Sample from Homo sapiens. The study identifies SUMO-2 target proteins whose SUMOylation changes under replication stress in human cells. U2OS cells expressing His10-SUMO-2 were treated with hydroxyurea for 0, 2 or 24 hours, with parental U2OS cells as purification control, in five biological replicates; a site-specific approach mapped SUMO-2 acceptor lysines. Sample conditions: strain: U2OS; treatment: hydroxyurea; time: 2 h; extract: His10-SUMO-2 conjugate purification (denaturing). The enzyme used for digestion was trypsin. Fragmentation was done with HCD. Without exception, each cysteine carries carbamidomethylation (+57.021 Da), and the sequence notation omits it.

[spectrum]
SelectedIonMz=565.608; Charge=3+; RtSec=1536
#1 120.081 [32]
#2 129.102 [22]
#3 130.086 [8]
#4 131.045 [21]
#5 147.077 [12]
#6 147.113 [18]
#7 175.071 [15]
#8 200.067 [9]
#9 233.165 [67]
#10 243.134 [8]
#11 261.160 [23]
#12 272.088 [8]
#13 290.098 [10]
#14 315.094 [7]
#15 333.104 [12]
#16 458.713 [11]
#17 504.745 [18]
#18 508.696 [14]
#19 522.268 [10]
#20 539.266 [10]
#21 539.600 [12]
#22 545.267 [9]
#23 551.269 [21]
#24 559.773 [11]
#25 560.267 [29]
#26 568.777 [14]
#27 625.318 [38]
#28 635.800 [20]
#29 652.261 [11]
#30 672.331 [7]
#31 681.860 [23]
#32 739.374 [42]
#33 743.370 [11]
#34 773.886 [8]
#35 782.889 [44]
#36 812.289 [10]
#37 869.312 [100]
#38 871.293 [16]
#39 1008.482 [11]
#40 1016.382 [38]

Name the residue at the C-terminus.
Lysine (K)

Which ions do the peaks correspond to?
147.113: y1; 672.331: y6; 743.370: y7; 1008.482: y9; 504.745: y9++; 568.777: y10++; 625.318: y11++; 681.860: y12++; 739.374: y13++; 782.889: y14++; 131.045: b1; 333.104: b3; 129.102: y1-H2O; 130.086: y1-NH3; 559.773: y10-H2O++; 560.267: y10-NH3++; 773.886: y14-H2O++; 200.067: b2-H2O; 315.094: b3-H2O

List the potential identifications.
(+43.01)-SSDLIQHQATHTGEK, firm

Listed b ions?
b1 and b3.

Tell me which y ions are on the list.
y1, y6, y7, y9, y10, y11, y12, y13 and y14.

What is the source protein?
Zinc finger protein 629 (ZNF629, Q9UEG4), residues 274 to 288.